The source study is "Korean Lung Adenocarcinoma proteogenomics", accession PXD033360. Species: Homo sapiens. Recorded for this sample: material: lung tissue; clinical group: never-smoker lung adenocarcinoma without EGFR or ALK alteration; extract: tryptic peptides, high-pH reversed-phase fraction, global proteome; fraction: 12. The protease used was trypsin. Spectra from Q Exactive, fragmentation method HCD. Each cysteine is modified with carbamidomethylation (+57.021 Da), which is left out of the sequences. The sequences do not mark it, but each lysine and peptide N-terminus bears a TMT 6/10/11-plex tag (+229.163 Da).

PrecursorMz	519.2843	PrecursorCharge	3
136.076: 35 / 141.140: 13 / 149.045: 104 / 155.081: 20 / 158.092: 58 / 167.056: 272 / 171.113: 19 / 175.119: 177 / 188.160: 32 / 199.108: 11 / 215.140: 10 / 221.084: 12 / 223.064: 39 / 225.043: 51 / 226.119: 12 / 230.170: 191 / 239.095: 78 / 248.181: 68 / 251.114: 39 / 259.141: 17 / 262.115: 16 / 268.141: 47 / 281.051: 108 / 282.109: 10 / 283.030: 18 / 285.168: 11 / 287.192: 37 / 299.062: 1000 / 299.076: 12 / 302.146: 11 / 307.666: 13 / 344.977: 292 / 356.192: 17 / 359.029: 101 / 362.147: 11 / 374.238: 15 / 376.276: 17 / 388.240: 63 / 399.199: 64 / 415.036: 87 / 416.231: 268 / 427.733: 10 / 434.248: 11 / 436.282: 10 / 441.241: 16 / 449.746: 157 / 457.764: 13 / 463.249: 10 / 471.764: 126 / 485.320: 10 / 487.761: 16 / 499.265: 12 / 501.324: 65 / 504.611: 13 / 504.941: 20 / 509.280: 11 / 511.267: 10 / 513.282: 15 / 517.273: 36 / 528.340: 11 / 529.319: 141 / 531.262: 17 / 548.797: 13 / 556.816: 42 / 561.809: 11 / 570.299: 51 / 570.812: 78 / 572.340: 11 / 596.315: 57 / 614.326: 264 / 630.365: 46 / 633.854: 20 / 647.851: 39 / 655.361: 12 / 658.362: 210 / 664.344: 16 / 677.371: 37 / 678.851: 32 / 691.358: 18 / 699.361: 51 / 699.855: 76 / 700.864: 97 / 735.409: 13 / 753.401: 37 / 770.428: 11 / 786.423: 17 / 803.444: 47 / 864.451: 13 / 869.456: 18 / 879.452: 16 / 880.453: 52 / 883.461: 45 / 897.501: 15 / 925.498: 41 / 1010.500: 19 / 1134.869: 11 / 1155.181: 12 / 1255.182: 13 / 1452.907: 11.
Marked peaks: y1+ +R 175.119, y5+ 517.273, y5++ 259.141, y6+ +P 614.326, y6++ 307.666, y7+ +R 770.428, y8++ +Q 449.746, b1+ +G 287.192, b2+ +E 416.231, b3+ +I 529.319, b4+ +E 658.362, b5+ +Q 786.423, b6++ +R 471.764, b8++ +PT 570.812, b10++ +PG 647.851, y1-NH3+ 158.092, y3-NH3+ 302.146, y4-NH3+ 399.199, y5-H2O+ 499.265, y6-H2O+ 596.315, y7-NH3+ 753.401, y9-NH3+ 1010.500, b6-NH3+ 925.498, b6-NH3++ 463.249, b8-H2O++ 561.809, a2+ 388.240, a3+ 501.324, a4+ 630.365, precursor-H2O+++ 513.282, int(EQRP) 511.267, tag ion 230.170
Shortlist:
- GEIEQRPTPGSR (almost certain, 99%)
Elemental formula: C62[13C]4H111N20[15N]O22
Share of listed intensity explained: 40%
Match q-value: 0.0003
Species: Homo sapiens
Measured neutral mass: 1554.831 Da